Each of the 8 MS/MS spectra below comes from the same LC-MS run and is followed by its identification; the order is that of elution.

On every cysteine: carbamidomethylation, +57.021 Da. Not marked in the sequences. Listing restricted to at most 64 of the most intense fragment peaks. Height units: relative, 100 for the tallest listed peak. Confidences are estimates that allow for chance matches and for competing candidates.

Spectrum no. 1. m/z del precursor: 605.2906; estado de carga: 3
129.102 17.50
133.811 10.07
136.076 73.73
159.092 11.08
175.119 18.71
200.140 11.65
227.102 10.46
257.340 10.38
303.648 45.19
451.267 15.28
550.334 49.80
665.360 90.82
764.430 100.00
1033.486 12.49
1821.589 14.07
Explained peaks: imm. Y = 136.076 | y1 = 175.119 | y3 = 451.267 | y4 = 550.334 | y5 = 665.360 | y6 = 764.430
Assignment: YDQEAETNVVDVYIR (90%)
PTMs: none
Monoisotopic mass: 1812.8530 Da
Error: -1.7 ppm

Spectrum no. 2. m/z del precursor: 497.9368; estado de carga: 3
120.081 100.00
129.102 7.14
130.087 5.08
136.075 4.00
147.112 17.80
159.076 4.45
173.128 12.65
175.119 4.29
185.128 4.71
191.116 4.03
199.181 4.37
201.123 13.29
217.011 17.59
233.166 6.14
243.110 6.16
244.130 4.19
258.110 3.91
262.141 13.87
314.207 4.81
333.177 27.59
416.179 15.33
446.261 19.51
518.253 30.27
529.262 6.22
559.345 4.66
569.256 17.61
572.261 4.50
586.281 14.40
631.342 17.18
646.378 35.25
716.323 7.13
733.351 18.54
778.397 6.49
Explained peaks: imm. F = 120.081 | y1-18 = 129.102 | y1-17 = 130.087 | y1 = 147.112 | internal-LS-28 = 173.128 | internal-IA = 185.128 | internal-LS = 201.123 | b2 = 244.130 | y2 = 262.141 | internal-LSI = 314.207 | y3 = 333.177 | y4 = 446.261 | y5 = 559.345 | b5-17 = 569.256 | b5 = 586.281 | y6 = 646.378 | b6-17 = 716.323 | b6 = 733.351
Assignment: KDLDNFLSIIADK (90%)
PTMs: none
Monoisotopic mass: 1490.7981 Da
Error: -6.4 ppm

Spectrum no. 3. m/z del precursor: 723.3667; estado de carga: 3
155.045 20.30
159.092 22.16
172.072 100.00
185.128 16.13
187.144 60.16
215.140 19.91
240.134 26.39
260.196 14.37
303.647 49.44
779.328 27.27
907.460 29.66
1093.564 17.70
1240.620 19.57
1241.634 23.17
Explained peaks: b2-17 = 155.045 | b2 = 172.072 | y3^2 = 187.144 | internal-IT = 215.140 | y2 = 260.196 | y11 = 1093.564 | y12 = 1240.620 | y12+i = 1241.634
Assignment: GNITEYLHFGNSNGGSFILK (90%)
PTMs: none
Monoisotopic mass: 2167.0698 Da
Error: +3.9 ppm

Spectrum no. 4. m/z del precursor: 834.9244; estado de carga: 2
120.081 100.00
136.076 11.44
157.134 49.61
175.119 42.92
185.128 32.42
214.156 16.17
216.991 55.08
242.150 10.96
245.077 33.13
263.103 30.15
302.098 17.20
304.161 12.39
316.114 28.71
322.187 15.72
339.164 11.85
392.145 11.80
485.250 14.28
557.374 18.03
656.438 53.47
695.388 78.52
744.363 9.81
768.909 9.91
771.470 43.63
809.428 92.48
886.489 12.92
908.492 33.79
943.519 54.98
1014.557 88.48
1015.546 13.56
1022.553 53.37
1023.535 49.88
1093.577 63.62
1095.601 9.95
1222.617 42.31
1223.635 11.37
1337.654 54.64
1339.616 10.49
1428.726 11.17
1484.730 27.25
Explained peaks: imm. F = 120.081 | imm. Y = 136.076 | a2 = 157.134 | y1 = 175.119 | b2 = 185.128 | internal-DE = 245.077 | internal-FD = 263.103 | internal-DEA = 316.114 | y2 = 322.187 | internal-FDE = 392.145 | y3 = 485.250 | y5 = 695.388 | y6 = 809.428 | y7 = 908.492 | y8 = 1022.553 | y9 = 1093.577 | y10 = 1222.617 | y11 = 1337.654 | y12 = 1484.730
Assignment: ALFDEANVNPIYFR (99%)
PTMs: none
Monoisotopic mass: 1667.8308 Da
Error: +2.1 ppm

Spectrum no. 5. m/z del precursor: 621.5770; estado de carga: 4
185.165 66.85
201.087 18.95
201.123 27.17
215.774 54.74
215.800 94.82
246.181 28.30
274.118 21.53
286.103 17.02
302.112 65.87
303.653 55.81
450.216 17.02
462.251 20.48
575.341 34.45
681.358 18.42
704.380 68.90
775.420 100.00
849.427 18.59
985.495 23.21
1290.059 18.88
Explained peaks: y2 = 246.181 | y4 = 462.251 | y5 = 575.341 | b13^2 = 681.358 | y6 = 704.380 | y7 = 775.420 | b10 = 985.495
Assignment: KAAAEQASLDKFTYALAELTDVK (90%)
PTMs: none
Monoisotopic mass: 2482.2955 Da
Error: -6.7 ppm

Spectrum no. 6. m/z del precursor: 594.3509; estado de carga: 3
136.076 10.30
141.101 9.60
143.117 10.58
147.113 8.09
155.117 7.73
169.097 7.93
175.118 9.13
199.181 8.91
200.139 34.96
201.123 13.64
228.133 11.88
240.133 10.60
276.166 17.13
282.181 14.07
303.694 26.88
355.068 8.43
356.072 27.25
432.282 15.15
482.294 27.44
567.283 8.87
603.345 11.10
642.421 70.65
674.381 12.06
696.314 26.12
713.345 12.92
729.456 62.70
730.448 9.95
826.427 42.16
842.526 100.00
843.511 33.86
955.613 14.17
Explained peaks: y1 = 147.113 | internal-NI-28 = 200.139 | internal-IS = 201.123 | internal-NI = 228.133 | internal-PLA = 282.181 | y4 = 432.282 | y6 = 642.421 | b7-17 = 696.314 | b7 = 713.345 | y7 = 729.456 | b8 = 826.427 | y8 = 842.526 | y9 = 955.613
Assignment: AGIEVENIIISPLALTK (90%)
PTMs: none
Monoisotopic mass: 1780.0346 Da
Error: -2.1 ppm

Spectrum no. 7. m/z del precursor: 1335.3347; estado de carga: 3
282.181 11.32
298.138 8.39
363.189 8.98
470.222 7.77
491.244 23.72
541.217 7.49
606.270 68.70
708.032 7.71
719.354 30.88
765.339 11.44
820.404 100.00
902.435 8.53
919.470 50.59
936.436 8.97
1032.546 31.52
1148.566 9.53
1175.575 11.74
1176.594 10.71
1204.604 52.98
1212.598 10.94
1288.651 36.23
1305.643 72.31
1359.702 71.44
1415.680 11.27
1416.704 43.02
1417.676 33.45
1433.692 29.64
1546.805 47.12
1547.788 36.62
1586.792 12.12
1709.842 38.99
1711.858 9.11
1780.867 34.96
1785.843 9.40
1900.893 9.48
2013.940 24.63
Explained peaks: internal-IAP = 282.181 | internal-APE = 298.138 | y3 = 363.189 | y4 = 491.244 | y5 = 606.270 | y6 = 719.354 | b8-18 = 765.339 | y7 = 820.404 | y8-17 = 902.435 | y8 = 919.470 | y9 = 1032.546 | b12 = 1175.575 | y11 = 1204.604 | b13 = 1288.651 | y12 = 1305.643 | b14 = 1359.702 | y13-18 = 1415.680 | y13-17 = 1416.704 | y13 = 1433.692 | y14 = 1546.805 | y15 = 1709.842 | y16 = 1780.867 | b21 = 2013.940
Assignment: FSGGTYGLVVGHIAPEAQDGGPIAYLQTGDIVTIDQDTK (90%)
PTMs: none
Monoisotopic mass: 4002.9851 Da
Error: -0.7 ppm

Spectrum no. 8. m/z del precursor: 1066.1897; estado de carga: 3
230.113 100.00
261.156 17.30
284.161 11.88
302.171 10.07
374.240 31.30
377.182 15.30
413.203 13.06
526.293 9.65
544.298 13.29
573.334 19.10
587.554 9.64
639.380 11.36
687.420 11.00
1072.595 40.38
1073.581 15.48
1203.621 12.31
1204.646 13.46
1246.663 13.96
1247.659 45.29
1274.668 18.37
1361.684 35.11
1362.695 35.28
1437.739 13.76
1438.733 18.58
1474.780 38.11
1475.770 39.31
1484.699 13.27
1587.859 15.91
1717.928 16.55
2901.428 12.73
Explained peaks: b2 = 230.113 | y2 = 261.156 | y3 = 374.240 | b3 = 377.182 | y5 = 573.334 | y10 = 1072.595 | y12 = 1274.668 | y13 = 1437.739 | y13+i = 1438.733 | b12 = 1484.699
Assignment: TQFEEELDKLHNQFYAMGTEVLAQINK (90%)
PTMs: none
Monoisotopic mass: 3195.5547 Da
Error: -2.3 ppm

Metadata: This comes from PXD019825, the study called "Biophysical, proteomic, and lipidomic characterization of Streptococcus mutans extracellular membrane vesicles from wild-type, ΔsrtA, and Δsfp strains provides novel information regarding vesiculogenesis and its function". The biological source of the sample is Streptococcus mutans serotype C. Recorded for this sample: material: cytoplasmic membrane; medium: Terleckyj defined medium; genotype: sfp deletion. The peptides result from digestion with trypsin. The mass spectrometer was Q Exactive HF.